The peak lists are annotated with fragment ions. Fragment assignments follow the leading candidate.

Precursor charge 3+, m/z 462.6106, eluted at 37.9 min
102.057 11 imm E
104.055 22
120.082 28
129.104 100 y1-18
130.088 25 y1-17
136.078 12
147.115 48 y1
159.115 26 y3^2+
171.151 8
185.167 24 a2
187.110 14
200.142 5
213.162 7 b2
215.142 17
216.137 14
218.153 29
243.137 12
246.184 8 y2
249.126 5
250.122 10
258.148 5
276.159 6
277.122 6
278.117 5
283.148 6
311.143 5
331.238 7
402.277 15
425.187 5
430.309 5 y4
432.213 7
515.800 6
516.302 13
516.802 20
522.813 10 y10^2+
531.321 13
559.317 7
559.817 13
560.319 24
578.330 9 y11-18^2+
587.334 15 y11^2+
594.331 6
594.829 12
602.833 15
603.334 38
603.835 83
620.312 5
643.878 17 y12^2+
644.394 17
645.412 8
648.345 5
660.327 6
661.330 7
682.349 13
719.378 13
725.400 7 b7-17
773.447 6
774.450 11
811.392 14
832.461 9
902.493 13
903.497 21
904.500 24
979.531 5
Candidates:
  VLENGTKVDIAVK	0.99
PTMs: none
Molecular formula: C61H108N16O20
Mass error: +12.5 ppm
Matched intensity: 32%
Cleavages seen: 7 of 12
Protein: Co-chaperonin GroES (groES, A0AAW9JQ77)
Protein positions: 47-59
Neutral mass: 1384.810 Da
Order not fixed by the main ion series: N4-D9

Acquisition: Sample details: material: bacterial cells; medium: meat simulation medium; time: exponential growth phase. The protease here was trypsin. Mass spectrometer Q Exactive HF-X, fragmentation HCD.